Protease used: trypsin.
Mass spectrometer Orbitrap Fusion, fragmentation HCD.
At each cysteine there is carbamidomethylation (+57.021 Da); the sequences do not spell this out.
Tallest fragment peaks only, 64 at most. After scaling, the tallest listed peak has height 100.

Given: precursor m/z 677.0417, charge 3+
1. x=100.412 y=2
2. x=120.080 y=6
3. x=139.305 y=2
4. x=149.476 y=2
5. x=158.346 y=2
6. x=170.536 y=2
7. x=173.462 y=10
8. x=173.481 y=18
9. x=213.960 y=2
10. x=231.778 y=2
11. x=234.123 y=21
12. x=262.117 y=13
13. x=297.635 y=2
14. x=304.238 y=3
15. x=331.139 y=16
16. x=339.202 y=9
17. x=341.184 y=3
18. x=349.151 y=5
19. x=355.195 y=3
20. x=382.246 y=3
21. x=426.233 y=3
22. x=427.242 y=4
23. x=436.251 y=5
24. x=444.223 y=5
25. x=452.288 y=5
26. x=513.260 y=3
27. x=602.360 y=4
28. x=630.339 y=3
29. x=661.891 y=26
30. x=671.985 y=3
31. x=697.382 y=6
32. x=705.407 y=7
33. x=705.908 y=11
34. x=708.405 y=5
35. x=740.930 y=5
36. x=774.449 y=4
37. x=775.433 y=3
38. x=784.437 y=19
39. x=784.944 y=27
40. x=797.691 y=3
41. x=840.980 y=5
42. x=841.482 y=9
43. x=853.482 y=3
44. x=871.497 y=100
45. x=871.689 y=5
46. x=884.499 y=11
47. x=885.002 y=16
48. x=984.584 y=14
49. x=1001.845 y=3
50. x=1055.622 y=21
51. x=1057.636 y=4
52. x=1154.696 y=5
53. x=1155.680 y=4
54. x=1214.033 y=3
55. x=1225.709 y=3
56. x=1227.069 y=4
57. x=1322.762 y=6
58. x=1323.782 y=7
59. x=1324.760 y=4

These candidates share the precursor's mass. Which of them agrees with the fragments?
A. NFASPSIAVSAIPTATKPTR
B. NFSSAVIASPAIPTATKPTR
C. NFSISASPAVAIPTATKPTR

The answer is C, NFSISASPAVAIPTATKPTR.

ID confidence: 99%
Peak identities: 871.497 (y8) | 784.944 (y16^2+ M+1) | 661.891 (y13^2+) | 234.123 (a2) | 1055.622 (y10) | 784.437 (y16^2+) | 331.139 (b3-18) | 885.002 (y18^2+ M+1) | 984.584 (y9) | 262.117 (b2) | 884.499 (y18^2+) | 339.202 (internal PAVA) | 841.482 (y17^2+ M+1) | 705.407 (y14^2+) | 1322.762 (y13) | 120.080 (imm F) | 740.930 (y15^2+) | 444.223 (b4-18) | 436.251 (y8^2+) | 349.151 (b3) | 452.288 (internal PAVAI) | 840.980 (y17^2+) | 1154.696 (y11) | 602.360 (y5) | 427.242 (y8-18^2+) | 774.449 (y7) | 355.195 (internal SPAV) | 1225.709 (y12) | 853.482 (y8-18) | 775.433 (y16-18^2+)